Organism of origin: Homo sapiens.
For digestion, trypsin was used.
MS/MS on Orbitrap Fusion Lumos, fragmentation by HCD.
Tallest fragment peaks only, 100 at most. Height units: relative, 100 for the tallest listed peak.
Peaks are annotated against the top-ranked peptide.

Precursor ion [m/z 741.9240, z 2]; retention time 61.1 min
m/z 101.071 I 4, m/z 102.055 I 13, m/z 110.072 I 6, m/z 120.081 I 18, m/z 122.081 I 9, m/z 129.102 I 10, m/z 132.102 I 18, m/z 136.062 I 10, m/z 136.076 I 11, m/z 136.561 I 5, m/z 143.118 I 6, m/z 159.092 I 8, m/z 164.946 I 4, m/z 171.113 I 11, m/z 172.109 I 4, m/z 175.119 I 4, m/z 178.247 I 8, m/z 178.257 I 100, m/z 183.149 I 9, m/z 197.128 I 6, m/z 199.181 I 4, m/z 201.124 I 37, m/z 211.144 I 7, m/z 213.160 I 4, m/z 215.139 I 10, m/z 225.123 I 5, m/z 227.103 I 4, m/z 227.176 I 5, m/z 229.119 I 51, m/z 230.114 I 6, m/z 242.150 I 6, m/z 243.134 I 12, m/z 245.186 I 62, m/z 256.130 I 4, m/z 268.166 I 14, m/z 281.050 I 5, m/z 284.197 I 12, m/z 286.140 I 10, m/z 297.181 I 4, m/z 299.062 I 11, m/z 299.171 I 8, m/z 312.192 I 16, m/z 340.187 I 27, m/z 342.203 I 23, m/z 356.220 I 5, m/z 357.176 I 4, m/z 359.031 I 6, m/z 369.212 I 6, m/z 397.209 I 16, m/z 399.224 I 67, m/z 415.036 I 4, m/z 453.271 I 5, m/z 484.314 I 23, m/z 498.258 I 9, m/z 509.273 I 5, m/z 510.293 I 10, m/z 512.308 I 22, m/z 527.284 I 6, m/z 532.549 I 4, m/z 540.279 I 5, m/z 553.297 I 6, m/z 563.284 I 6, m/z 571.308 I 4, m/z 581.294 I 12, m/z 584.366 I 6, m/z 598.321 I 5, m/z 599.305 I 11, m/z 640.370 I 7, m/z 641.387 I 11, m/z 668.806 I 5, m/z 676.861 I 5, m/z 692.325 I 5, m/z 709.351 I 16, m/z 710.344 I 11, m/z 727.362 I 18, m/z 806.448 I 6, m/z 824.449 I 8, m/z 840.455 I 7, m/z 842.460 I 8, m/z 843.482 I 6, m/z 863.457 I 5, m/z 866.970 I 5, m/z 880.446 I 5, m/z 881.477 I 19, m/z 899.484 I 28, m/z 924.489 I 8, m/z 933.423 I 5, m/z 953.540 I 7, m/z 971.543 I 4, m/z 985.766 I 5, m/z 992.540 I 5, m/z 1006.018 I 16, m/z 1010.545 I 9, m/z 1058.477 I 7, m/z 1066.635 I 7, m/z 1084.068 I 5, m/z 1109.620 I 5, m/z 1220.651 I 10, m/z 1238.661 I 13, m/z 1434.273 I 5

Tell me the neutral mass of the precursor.
1481.833 Da, which is the difference m/z − 1.00728 multiplied by 2.

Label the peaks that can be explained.
101.071 = imm(Q), 102.055 = imm(E), 132.102 = y1, 201.124 = a2, 227.176 = y2-H2O, 229.119 = b2, 245.186 = y2, 256.130 = TGP internal, 268.166 = GPL internal, 284.197 = LLG internal, 299.171 = GIQ internal, 340.187 = PLE internal, 342.203 = b3, 356.220 = y3-H2O, 357.176 = TTGP internal, 369.212 = TGPL internal, 397.209 = GPLE internal, 399.224 = b4, 453.271 = PLEL internal, 484.314 = a5, 512.308 = b5, 584.366 = y5, 640.370 = b6, 641.387 = y6, 824.449 = b8-H2O, 842.460 = b8, 843.482 = y8, 881.477 = b9-H2O, 899.484 = b9, 953.540 = y9-H2O, 971.543 = y9, 1109.620 = b11, 1220.651 = b12-H2O, 1238.661 = b12

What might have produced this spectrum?
1. DLLGIQTTGPLELL	0.99

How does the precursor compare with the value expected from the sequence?
The calculated m/z equals 741.9243; accordingly, the error equals -0.4 ppm.

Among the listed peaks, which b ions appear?
b2, b3, b4, b5, b6, b8, b9, b11 and b12.

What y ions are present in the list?
y1, y2, y5, y6, y8 and y9.